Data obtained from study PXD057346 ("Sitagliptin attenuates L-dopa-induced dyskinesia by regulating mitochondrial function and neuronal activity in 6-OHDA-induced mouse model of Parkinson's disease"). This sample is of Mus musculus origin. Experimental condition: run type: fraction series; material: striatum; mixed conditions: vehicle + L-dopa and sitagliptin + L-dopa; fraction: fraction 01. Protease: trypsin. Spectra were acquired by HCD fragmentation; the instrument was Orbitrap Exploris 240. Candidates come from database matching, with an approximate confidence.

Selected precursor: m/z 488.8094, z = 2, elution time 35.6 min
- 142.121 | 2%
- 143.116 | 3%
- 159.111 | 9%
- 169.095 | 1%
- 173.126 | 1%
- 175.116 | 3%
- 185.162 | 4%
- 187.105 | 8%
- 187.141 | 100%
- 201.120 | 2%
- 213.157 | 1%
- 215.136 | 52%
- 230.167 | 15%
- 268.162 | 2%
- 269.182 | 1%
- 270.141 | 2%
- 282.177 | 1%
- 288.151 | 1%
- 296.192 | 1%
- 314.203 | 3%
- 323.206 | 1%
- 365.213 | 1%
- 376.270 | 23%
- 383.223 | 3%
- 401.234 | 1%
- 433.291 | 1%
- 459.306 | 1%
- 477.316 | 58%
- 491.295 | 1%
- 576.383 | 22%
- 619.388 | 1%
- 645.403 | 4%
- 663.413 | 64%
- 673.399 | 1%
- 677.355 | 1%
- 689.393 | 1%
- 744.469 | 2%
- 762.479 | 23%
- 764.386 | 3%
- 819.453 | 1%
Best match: TLVSVTK(tmt) (very strong)
PTMs: a TMT 6/10/11-plex tag on K7 | Theoretical neutral mass: 975.6167 Da | Error: -12.8 ppm | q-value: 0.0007 | Taxon: Mus musculus | Observed mass: 975.604 Da
Assignments: y1 376.270; y2 477.316; y3 576.383; y4 663.413; y5 762.479; b2 215.136; b3 314.203; b4 401.234; y2-H2O 459.306; y4-H2O 645.403; y4-H2O++ 323.206; y5-H2O 744.469; b3-H2O 296.192; b4-H2O 383.223; a2 187.141; int(VS-CO) 159.111; int(VS-H2O) 169.095; int(VT-CO) 173.126; int(LV-CO) 185.162; int(VS) 187.105; int(VT) 201.120; int(LV) 213.157; int(SVT-H2O) 270.141; int(SVT) 288.151; cleaved tag 230.167